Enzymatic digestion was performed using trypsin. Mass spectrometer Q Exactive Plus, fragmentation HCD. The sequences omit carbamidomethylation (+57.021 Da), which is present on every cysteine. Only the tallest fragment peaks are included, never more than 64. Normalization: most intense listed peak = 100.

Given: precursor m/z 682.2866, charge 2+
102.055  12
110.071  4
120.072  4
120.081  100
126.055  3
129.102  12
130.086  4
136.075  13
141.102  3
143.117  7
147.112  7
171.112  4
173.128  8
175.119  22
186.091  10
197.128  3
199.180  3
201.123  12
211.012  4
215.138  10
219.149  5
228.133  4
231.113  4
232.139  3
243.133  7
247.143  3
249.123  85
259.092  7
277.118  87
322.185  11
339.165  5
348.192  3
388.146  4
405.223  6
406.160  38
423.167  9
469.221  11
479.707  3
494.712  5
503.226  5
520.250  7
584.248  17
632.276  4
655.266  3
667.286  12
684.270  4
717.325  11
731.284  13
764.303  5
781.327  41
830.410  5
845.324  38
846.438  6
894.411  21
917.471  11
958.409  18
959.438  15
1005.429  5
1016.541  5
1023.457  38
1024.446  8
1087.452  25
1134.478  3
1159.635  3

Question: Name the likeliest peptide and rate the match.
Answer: FEELNM(ox)DM(ox)FR
Assignment confidence: 0.99
Lower-ranked matches: -

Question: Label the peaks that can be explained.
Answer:
m/z 120.081: imm F
m/z 277.118: b(2)
m/z 249.123: a(2)
m/z 781.327: y(6)-CH4SO
m/z 845.324: y(6)
m/z 406.160: b(3)
m/z 1023.457: y(8)-CH4SO
m/z 1087.452: y(8)
m/z 175.119: y(1)
m/z 894.411: y(7)-CH4SO
m/z 958.409: y(7)
m/z 584.248: y(4)
m/z 731.284: y(5)
m/z 667.286: y(5)-CH4SO
m/z 102.055: imm E
m/z 322.185: y(2)
m/z 469.221: y(3)
m/z 215.138: internal-EL-CO
m/z 423.167: y(6)²⁺
m/z 259.092: internal-EE
m/z 243.133: internal-EL
m/z 520.250: y(4)-CH4SO
m/z 405.223: y(3)-CH4SO
m/z 228.133: internal-LN
m/z 388.146: b(3)-H2O
m/z 479.707: y(7)²⁺

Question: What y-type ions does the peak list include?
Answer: y1, y2, y3, y4, y5, y6, y7 and y8.